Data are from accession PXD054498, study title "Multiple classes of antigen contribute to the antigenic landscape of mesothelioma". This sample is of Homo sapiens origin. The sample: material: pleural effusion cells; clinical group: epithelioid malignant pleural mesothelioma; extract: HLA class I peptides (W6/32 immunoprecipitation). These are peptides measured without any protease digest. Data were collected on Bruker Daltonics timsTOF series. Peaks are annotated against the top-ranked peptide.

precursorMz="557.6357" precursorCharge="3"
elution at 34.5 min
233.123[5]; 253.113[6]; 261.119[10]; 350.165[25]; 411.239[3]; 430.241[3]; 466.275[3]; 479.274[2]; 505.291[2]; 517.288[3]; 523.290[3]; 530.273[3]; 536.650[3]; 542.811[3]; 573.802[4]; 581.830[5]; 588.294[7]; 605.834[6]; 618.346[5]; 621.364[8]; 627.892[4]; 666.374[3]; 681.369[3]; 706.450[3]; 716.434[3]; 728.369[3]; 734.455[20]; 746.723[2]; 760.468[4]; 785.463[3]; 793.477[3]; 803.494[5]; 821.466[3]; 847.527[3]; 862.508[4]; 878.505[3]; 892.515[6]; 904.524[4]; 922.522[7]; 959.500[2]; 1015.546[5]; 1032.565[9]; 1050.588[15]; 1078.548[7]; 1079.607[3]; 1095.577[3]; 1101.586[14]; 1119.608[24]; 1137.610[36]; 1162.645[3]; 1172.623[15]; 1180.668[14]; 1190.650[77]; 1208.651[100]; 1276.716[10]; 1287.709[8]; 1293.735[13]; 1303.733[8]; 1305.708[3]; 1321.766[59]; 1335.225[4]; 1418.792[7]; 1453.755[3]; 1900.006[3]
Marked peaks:
mz,ion
233.123,PY-28 internal
253.113,y2
261.119,PY internal
350.165,y3
411.239,b7^2
517.288,b9-17^2
621.364,b5
706.450,a6
716.434,b6-18
734.455,b6
793.477,a7
803.494,b7-18
821.466,b7
904.524,b8-18
922.522,b8
1032.565,b9-18
1050.588,b9
1119.608,b10-18
1137.610,b10
1180.668,a11
1190.650,b11-18
1208.651,b11
1293.735,a12
1303.733,b12-18
1321.766,b12
1418.792,b13
Assignment: EKIHLISTQSAIPYA
Certainty: confident, 99%
Modified residues: none
Precursor mass error: -11.1 ppm
Backbone bonds with an ion: 9 of 14
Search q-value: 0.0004
Protein: Fibrinogen gamma chain (FGG, P02679)
Protein's organism: Homo sapiens
Measured neutral mass: 1669.885 Da
Residues the ladder does not order: E1-L5, Y14-A15